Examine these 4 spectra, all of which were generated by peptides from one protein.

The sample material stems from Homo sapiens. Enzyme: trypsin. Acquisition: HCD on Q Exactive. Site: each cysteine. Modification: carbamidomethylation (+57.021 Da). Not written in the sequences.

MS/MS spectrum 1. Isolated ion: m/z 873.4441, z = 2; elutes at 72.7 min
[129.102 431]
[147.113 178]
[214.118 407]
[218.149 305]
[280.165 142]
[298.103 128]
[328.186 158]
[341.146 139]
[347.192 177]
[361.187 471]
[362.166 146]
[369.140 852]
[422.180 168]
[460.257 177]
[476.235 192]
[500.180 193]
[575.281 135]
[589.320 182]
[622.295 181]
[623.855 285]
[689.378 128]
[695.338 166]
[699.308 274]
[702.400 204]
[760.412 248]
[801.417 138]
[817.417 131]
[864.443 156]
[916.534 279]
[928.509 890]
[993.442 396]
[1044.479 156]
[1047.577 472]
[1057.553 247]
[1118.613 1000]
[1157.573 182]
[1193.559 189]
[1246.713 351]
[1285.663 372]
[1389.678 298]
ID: (-17.03)-QDAAMKAMTILLEEAK
Est. probability: 0.99
Peak identities: [(129.10, "y1-H2O"), (147.11, "y1"), (218.15, "y2"), (298.10, "b3"), (341.15, "a4"), (347.19, "y3"), (369.14, "b4"), (476.24, "y4"), (500.18, "b5"), (589.32, "y5"), (623.86, "y11 2+"), (689.38, "y12 2+"), (699.31, "b7"), (702.40, "y6"), (760.41, "y14 2+"), (864.44, "parent-H2O 2+"), (916.53, "y8"), (1044.48, "b10"), (1047.58, "y9"), (1118.61, "y10"), (1157.57, "b11"), (1246.71, "y11")]

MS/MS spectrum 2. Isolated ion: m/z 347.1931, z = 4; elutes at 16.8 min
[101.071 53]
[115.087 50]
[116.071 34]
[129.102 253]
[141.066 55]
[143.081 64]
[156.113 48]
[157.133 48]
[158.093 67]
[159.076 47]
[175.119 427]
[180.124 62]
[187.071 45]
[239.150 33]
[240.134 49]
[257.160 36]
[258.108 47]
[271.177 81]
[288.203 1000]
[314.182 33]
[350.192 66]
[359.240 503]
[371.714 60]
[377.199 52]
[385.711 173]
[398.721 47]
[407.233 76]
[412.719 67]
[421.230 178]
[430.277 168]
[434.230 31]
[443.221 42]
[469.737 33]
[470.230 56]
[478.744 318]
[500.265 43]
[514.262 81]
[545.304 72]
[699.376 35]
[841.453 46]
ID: KQGKQEAADAALR
Est. probability: 0.99
Peak identities: [(101.07, "Imm-Q"), (115.09, "int(AA-CO)"), (143.08, "int(AA)"), (158.09, "y1-NH3"), (159.08, "int(AD-CO)"), (175.12, "y1"), (180.12, "y3 2+"), (187.07, "int(AD)"), (239.15, "b2-H2O"), (240.13, "b2-NH3"), (257.16, "b2"), (258.11, "int(QE)"), (271.18, "y2-NH3"), (288.20, "y2"), (314.18, "b3"), (350.19, "b6 2+"), (359.24, "y3"), (377.20, "y11 3+"), (385.71, "b7 2+"), (412.72, "b8-NH3 2+"), (421.23, "b8 2+"), (430.28, "y4"), (443.22, "int(GKQE)"), (469.74, "b9-H2O 2+"), (470.23, "b9-NH3 2+"), (478.74, "b9 2+"), (514.26, "b10 2+"), (545.30, "y5"), (699.38, "b6"), (841.45, "b8")]

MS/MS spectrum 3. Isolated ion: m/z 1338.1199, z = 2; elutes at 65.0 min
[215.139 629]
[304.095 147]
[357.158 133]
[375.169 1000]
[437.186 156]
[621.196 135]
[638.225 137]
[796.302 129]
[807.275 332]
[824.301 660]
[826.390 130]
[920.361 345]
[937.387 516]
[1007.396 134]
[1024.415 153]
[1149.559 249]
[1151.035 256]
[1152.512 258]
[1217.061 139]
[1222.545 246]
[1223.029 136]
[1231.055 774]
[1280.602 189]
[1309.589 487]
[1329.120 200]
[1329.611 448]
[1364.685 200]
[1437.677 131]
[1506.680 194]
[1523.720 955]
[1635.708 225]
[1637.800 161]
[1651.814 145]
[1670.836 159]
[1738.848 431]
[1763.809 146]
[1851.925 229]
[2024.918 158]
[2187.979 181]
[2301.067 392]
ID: DMGYGNWISKPQEEKNFYLCPV
Est. probability: 0.99
Peak identities: [(215.14, "y2"), (304.10, "b3"), (357.16, "y3-H2O"), (375.17, "y3"), (437.19, "int(YLC)"), (621.20, "b6-NH3"), (638.23, "b6"), (796.30, "a7"), (807.28, "b7-NH3"), (824.30, "b7"), (920.36, "b8-NH3"), (937.39, "b8"), (1007.40, "b9-NH3"), (1024.42, "b9"), (1151.04, "b19 2+"), (1152.51, "b10"), (1222.55, "b20-NH3 2+"), (1231.06, "b20 2+"), (1280.60, "y21 2+"), (1329.12, "parent-H2O 2+"), (1329.61, "parent-NH3 2+"), (1506.68, "b13"), (1523.72, "y12"), (1635.71, "b14"), (1651.81, "y13"), (1738.85, "y14"), (1763.81, "b15"), (1851.93, "y15"), (2024.92, "b17"), (2187.98, "b18"), (2301.07, "b19")]

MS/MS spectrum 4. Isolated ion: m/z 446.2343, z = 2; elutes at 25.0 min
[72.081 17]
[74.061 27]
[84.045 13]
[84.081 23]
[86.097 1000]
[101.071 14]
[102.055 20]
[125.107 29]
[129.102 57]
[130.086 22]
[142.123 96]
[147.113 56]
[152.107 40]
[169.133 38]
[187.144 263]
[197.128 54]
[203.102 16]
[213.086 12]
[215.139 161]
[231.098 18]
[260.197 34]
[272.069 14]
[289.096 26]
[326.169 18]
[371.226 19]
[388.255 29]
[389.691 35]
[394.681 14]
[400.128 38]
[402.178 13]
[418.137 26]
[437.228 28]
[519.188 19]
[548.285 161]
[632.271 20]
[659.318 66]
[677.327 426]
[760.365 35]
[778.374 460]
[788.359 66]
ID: LTECQLK
Est. probability: 0.99
Peak identities: [(74.06, "Imm-T"), (84.05, "Imm-E-H2O"), (84.08, "Imm-K-NH3"), (86.10, "Imm-L/I"), (101.07, "Imm-Q"), (102.06, "Imm-E"), (129.10, "y1-H2O"), (130.09, "y1-NH3"), (147.11, "y1"), (187.14, "a2"), (197.13, "b2-H2O"), (203.10, "int(TE-CO)"), (213.09, "int(TE-H2O)"), (215.14, "b2"), (231.10, "int(TE)"), (260.20, "y2"), (289.10, "int(CQ)"), (326.17, "b3-H2O"), (371.23, "y3-NH3"), (388.26, "y3"), (389.69, "y6 2+"), (400.13, "int(ECQ-H2O)"), (402.18, "int(CQL)"), (418.14, "int(ECQ)"), (437.23, "parent-H2O 2+"), (519.19, "int(TECQ)"), (548.29, "y4"), (632.27, "b5"), (659.32, "y5-H2O"), (677.33, "y5"), (760.37, "y6-H2O"), (778.37, "y6")]

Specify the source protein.
Double-stranded RNA-specific adenosine deaminase (ADAR, P55265).

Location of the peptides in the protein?
LTECQLK (496-502), QDAAMKAMTILLEEAK (559-574), KQGKQEAADAALR (778-790), DMGYGNWISKPQEEKNFYLCPV (1205-1226).

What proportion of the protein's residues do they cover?
58 of the 1226 residues, or 5%.